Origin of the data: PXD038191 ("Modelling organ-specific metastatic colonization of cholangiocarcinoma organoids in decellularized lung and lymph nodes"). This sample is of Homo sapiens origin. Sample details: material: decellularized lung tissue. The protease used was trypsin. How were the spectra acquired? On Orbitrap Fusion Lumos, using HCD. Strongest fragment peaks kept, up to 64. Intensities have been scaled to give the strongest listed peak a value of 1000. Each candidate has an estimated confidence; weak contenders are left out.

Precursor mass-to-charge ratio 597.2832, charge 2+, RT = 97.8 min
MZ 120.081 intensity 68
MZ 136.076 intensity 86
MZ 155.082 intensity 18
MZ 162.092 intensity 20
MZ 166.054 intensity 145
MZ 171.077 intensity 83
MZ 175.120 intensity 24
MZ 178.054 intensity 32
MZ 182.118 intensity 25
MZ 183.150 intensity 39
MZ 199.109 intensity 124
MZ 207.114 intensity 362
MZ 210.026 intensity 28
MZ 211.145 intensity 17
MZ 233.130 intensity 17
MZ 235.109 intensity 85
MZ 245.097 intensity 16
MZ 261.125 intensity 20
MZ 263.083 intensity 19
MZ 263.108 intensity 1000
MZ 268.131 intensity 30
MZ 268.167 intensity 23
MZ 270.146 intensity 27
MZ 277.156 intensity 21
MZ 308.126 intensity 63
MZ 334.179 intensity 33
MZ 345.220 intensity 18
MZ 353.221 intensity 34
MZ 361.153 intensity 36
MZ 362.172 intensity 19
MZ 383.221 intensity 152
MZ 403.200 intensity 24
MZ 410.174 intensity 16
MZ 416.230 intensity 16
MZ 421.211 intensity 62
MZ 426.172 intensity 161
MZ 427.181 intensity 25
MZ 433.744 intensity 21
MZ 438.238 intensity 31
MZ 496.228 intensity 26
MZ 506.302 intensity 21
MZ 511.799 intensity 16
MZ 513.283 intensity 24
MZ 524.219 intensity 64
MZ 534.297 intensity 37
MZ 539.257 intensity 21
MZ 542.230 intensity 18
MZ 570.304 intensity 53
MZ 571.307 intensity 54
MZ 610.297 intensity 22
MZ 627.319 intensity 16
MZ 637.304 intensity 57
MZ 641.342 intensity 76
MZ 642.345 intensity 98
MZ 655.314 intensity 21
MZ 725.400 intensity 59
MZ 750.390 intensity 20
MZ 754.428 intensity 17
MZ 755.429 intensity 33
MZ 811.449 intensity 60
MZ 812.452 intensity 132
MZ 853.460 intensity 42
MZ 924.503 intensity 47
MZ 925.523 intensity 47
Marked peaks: 263.108 (y(2)), 207.114 (a(2)), 426.172 (y(3)), 166.054 (y(1)), 199.109 (y(2)-CH4SO), 136.076 (imm Y), 235.109 (b(2)), 120.081 (imm F), 524.219 (b(5)-H2O), 308.126 (int SGY), 421.211 (int SGYL), 637.304 (b(6)-H2O), 361.153 (b(4)-H2O), 334.179 (int GYL), 655.314 (b(6)), 277.156 (int YL), 539.257 (y(4)), 261.125 (int YP), 750.390 (b(7)-H2O), 362.172 (y(3)-CH4SO), 542.230 (b(5)), 233.130 (int YP-CO), 627.319 (a(6)), 245.097 (y(2)-H2O)
Candidate: SFSGYLLYPM[Oxidation]
Probability: 0.95
Molecular formula: C57H80N10O16S; Intensity explained: 62%; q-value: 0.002; Stretches of unproven order: S1-F2, S3-Y5